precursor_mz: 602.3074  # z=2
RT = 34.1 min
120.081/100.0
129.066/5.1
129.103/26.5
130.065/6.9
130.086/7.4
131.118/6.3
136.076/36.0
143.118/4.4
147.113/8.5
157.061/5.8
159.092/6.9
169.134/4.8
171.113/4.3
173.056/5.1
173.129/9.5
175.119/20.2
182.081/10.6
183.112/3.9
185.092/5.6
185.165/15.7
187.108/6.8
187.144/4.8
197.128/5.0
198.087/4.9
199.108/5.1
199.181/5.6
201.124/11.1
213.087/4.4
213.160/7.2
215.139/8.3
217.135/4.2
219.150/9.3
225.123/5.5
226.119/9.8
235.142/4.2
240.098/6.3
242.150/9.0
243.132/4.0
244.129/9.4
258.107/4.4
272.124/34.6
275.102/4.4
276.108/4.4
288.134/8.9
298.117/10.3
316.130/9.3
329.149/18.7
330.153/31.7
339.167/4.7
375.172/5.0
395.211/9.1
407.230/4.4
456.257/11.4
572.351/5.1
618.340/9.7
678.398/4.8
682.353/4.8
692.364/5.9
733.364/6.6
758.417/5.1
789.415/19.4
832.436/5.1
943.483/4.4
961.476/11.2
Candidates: {"EWVPPSTPYK": "moderate"}
Ion assignments: 147.113 = y1 | 407.230 = y3 | 692.364 = y6 | 789.415 = y7 | 395.211 = y7²⁺ | 316.130 = b2 | 129.103 = y1-H2O | 130.086 = y1-NH3 | 298.117 = b2-H2O | 288.134 = a2 | 136.076 = Imm-Y | 159.092 = Imm-W

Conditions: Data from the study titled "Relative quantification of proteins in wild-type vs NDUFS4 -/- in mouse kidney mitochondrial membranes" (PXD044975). The specimen is from Mus musculus. The sample: material: kidney mitochondrial membranes; genotype: wild type; health: healthy; time: age 4-5 weeks. Proteins were proteolysed with trypsin. For these measurements the instrument was Q Exactive HF and fragmentation was done by HCD.